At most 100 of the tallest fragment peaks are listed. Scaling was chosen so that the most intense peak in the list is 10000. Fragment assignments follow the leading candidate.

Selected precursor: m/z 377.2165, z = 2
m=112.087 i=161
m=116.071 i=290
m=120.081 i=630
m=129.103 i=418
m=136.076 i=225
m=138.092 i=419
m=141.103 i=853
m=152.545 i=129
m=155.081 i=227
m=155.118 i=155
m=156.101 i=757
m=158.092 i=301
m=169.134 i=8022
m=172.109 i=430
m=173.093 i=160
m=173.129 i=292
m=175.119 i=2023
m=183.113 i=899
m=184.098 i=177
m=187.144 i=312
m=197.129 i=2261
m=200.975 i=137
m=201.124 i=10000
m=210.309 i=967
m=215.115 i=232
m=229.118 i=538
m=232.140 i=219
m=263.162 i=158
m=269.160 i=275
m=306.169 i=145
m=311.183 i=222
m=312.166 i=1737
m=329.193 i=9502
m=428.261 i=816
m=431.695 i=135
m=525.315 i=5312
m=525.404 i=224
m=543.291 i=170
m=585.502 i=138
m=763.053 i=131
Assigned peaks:
| m/z | ion |
|---|---|
| 175.12 | y(1) +R |
| 232.14 | y(2) +G |
| 329.19 | y(3) +P |
| 428.26 | y(4) +V |
| 525.32 | y(5) +P |
| 263.16 | y(5)^2 |
| 229.12 | b(2) +DL |
| 158.09 | y(1)-NH3 |
| 215.12 | y(2)-NH3 |
| 311.18 | y(3)-H2O |
| 312.17 | y(3)-NH3 |
| 201.12 | a(2) |
| 155.08 | int(PG) |
| 169.13 | int(PV-CO) |
| 197.13 | int(PV) |
| 112.09 | imm R-NH3 |
Peptide candidates:
1) DLPVPGR	near certain, 99%
Precursor error: +0.5 ppm
Cleavages seen: 5 of 6
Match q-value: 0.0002
Observed mass: 752.418 Da
Order not shown by the fragments: D1-L2

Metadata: Sample from Cupriavidus necator H16. Promoter pull-down assays with crude protein extracts of a Ralstonia eutropha (Cupriavidus necator) H16-derived PHA copolymer-producing strain were used to find putative transcriptional regulators of the phasin gene phaP1 and the depolymerase genes phaZ3 and phaZ5. Extracts came from the growth phase (24 h, basal PHA) and the PHA-accumulation phase (72 h) on canola oil. Conditions of this sample: strain: Re2058/pCB113 (derived from H16); material: promoter pull-down eluate from crude protein extract; medium: mineral salts medium with canola oil and urea; treatment: promoter DNA pull-down. Proteins were proteolysed with trypsin. The instrument used was Q Exactive HF. Note that fragments of known charge are reported as if singly charged.